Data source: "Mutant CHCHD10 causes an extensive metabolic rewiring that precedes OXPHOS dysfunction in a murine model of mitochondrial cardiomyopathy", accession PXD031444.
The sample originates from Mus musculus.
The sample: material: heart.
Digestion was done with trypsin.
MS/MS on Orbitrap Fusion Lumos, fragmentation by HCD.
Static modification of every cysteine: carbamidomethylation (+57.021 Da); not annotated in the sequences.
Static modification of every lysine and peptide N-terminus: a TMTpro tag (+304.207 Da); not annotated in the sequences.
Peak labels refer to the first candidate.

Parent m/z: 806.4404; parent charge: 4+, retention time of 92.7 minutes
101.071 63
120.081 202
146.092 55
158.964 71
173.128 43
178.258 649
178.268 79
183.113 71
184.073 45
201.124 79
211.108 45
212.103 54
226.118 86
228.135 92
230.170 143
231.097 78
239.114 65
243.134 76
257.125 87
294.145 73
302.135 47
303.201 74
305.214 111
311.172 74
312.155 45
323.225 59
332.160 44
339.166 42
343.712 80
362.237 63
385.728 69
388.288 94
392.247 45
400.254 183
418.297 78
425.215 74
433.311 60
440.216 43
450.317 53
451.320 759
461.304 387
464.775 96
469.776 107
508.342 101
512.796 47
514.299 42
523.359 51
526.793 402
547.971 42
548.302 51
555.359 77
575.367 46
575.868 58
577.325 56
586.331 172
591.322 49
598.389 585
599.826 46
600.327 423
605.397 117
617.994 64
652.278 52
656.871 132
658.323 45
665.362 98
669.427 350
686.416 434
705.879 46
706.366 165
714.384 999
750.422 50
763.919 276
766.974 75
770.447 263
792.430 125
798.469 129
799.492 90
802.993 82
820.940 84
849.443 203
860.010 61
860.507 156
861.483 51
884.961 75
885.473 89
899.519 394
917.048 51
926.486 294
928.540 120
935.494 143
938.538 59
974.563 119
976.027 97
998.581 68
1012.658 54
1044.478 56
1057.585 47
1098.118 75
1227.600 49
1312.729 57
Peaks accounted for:
mz,ion
714.384,b(11)++
451.320,y(1)
598.389,y(2)
600.327,b(9)++
526.793,b(8)++
899.519,y(5)
669.427,y(3)
926.486,b(17)-H2O++
763.919,b(12)++
770.447,b(5)
849.443,b(15)++
120.081,F immonium
935.494,b(17)++
656.871,b(10)++
798.469,y(4)
792.430,b(13)++
305.214,intact tag
469.776,b(7)++
976.027,b(18)-H2O++
228.135,int VQ
257.125,int QQ
820.940,b(14)++
201.124,int TV
231.097,int TE
418.297,b(1)
555.359,b(2)
884.961,b(16)++
183.113,int TV-H2O
385.728,b(5)++
998.581,y(6)
101.071,Q immonium
433.311,y(1)-H2O
938.538,b(7)
1312.729,b(10)
591.322,b(9)-H2O++
302.135,int TEA
705.879,b(11)-NH3++
658.323,int PANFLD
173.128,int TV-CO
Putative peptide: LHGGTPANFLDVGGGATVQQVTEAFK
How sure: 0.99
Molecular formula: C132[13C]14H230N34[15N]4O43
Precursor mass error: -0.2 ppm
Intensity explained: 56%
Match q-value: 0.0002
Source protein: Succinate--CoA ligase [ADP-forming] subunit beta, mitochondrial (Sucla2, Q9Z2I9)
Neutral mass: 3221.732 Da